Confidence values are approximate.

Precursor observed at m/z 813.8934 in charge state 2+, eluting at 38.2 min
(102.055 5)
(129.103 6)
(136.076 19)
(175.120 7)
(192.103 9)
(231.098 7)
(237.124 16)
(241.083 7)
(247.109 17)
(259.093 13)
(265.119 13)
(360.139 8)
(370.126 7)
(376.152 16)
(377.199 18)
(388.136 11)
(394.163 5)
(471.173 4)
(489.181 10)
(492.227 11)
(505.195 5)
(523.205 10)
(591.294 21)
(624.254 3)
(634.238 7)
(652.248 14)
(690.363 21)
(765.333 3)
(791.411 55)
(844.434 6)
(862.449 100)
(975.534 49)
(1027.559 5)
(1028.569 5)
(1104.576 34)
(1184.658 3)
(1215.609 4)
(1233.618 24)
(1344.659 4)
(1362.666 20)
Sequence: YTEEEIATVVDAMR 99%
Modified residues: none | Chemical formula: C69H111N17O26S | Intensity explained: 93% | Backbone bonds with an ion: 11 of 13 | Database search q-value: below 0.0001 | Source protein: Aminotransferase, DegT/DnrJ/EryC1/StrS family (DVU_0352, Q72F62) | Residues: 14-27 | Taxon: Nitratidesulfovibrio vulgaris | Measured neutral mass: 1625.772 Da | Order taken from the database: Y1-T2, A12-M13
Peak identities:
- 175.120: y1
- 377.199: y3
- 492.227: y4
- 591.294: y5
- 690.363: y6
- 791.411: y7
- 862.449: y8
- 975.534: y9
- 1104.576: y10
- 1233.618: y11
- 1362.666: y12
- 265.119: b2
- 394.163: b3
- 523.205: b4
- 652.248: b5
- 765.333: b6
- 844.434: y8-H2O
- 1215.609: y11-H2O
- 1344.659: y12-H2O
- 247.109: b2-H2O
- 376.152: b3-H2O
- 505.195: b4-H2O
- 634.238: b5-H2O
- 237.124: a2
- 624.254: a5
- 231.098: internal-TE
- 241.083: internal-EE-H2O
- 259.093: internal-EE
- 360.139: internal-TEE
- 370.126: internal-EEE-H2O
- 388.136: internal-EEE
- 102.055: immonium E
- 136.076: immonium Y

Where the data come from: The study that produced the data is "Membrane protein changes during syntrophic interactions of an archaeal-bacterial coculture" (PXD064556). The study covers Nitratidesulfovibrio vulgaris str. Hildenborough and Methanococcus maripaludis S2. Conditions of this sample: material: whole cells; medium: CCMA medium, anaerobic, 37 °C; time: stationary phase. Protease for the digest: trypsin. Spectra were acquired by HCD fragmentation; the instrument was Orbitrap Exploris 480.